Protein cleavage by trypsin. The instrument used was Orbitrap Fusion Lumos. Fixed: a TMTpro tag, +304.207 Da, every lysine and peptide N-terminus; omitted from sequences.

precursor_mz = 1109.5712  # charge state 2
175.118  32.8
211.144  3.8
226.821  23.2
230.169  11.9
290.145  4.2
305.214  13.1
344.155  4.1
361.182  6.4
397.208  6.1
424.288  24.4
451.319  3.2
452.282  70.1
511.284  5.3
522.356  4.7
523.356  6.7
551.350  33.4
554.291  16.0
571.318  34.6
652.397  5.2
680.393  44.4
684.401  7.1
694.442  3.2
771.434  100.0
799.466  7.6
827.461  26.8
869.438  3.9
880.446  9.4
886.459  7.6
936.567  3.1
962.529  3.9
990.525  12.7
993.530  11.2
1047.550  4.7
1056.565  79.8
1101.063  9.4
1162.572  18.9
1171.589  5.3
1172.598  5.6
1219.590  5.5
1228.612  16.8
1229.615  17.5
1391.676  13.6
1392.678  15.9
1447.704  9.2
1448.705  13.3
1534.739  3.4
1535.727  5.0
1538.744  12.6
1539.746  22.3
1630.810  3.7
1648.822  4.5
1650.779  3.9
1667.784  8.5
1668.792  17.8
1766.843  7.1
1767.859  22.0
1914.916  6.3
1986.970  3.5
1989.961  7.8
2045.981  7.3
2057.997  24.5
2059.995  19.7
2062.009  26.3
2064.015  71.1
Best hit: FVEFYGDGLDSLPLADR - 99%
Elemental formula: C96[13C]7H153N21[15N]2O31
Monoisotopic mass: 2217.1278 Da
Error: +0.0 ppm
Explained intensity: 71%
Precursor neutral mass: 2217.128 Da
Explained peaks: y1 at 175.12, internal-LP at 211.14, y2 at 290.15, whole tag at 305.21, y3-17 at 344.16, y3 at 361.18, internal-PLAD at 397.21, a1 at 424.29, b1 at 452.28, a2 at 523.36, b2 at 551.35, y5-17 at 554.29, y5 at 571.32, a3 at 652.40, b3 at 680.39, y6 at 684.40, y7 at 771.43, a4 at 799.47, b4 at 827.46, y8-17 at 869.44, y8 at 886.46, a5 at 962.53, b5 at 990.53, b6 at 1047.55, y10 at 1056.57, parent-17^2 at 1101.06, b7 at 1162.57, y11 at 1171.59, y11 isotope at 1172.60, b8 at 1219.59, y12 at 1228.61, y12 isotope at 1229.62, y13 at 1391.68, y13 isotope at 1392.68, b10 at 1447.70, b10 isotope at 1448.71, b11 at 1534.74, y14 at 1538.74, y14 isotope at 1539.75, y15 at 1667.78, y16 at 1766.84